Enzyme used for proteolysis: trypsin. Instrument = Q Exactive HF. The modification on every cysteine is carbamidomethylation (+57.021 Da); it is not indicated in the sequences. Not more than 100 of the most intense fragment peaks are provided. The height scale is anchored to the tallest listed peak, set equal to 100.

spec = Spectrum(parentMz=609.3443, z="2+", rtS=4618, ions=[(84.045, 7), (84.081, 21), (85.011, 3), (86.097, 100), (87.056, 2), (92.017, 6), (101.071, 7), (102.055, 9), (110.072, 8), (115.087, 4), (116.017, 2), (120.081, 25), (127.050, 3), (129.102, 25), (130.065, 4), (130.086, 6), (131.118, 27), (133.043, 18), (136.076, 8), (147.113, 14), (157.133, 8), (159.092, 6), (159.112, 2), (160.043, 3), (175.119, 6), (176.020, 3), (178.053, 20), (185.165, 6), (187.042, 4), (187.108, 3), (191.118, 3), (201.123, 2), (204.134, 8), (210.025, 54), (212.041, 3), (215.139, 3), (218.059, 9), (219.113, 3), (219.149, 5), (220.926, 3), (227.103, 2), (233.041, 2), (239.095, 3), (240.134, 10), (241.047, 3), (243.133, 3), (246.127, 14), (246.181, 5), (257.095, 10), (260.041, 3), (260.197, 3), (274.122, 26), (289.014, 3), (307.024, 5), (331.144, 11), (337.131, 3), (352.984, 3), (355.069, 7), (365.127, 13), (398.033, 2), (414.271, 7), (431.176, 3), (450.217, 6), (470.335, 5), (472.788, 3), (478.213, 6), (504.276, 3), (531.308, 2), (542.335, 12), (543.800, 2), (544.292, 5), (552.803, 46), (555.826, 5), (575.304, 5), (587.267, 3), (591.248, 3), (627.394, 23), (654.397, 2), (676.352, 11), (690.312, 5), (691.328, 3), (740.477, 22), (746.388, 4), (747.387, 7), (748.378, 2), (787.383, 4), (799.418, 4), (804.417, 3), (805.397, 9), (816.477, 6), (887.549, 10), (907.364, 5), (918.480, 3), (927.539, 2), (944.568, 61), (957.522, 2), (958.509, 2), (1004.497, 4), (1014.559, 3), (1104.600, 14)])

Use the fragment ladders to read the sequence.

The precursor is at m/z 609.3443, its charge is 2+, and its neutral mass is 1216.674 Da.

The y ladder begins at 19.018 (water plus a proton) and is read from the C-terminus:
y1 147.113: +128.095 = K
y2 204.134: +57.021 = G
y4 414.271: +210.137 = a mass that would fit L/I + P
y6 627.394: +213.123 = a mass that would fit G + R, or N + V
y7 740.477: +113.083 = L/I
y8 887.549: +147.072 = F
y9 944.568: +57.019 = G
y10 1104.600: +160.032 = C(+57.02)
Remainder from the last y ion to MH+: 113.08 = L/I

The b ions, taken from the N-terminus, build up from a proton (1.007):
b2 274.122: +273.115 = a mass that would fit C(+57.02) + L/I, or S + W
b3 331.144: +57.022 = G
b4 478.213: +147.069 = F
b? 804.417: +326.204 = an unassigned stretch
b? 1014.559: +210.142 = a mass that would fit L/I + P
From the final b ion to the whole peptide (MH+ minus water): 185.11 = a mass that would fit G + K

Reading, N- to C-terminus: LCGFL<213.123><210.142>GK (unresolved stretches are given as masses). L is written for L/I.

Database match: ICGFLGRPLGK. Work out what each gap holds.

213.123: GR, 213.123 by calculation
210.142: PL, 210.137 by calculation
Peptide mass: 1216.675 Da (calculated).

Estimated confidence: high, 99%
Assigned peaks: 86.097 imm. L/I; 944.568 y9; 552.803 y10++; 274.122 b2; 129.102 y1-H2O; 120.081 imm. F; 627.394 y6; 740.477 y7; 84.081 imm. K-NH3; 133.043 imm. C(cam); 246.127 a2; 1104.600 y10; 147.113 y1; 365.127 internal CGF; 331.144 b3; 887.549 y8; 218.059 internal CG; 204.134 y2; 414.271 y4; 130.086 y1-NH3; 450.217 a4; 478.213 b4; 544.292 y10-NH3++; 804.417 b7; 472.788 y9++; 187.108 y2-NH3; 1014.559 b9; 927.539 y9-NH3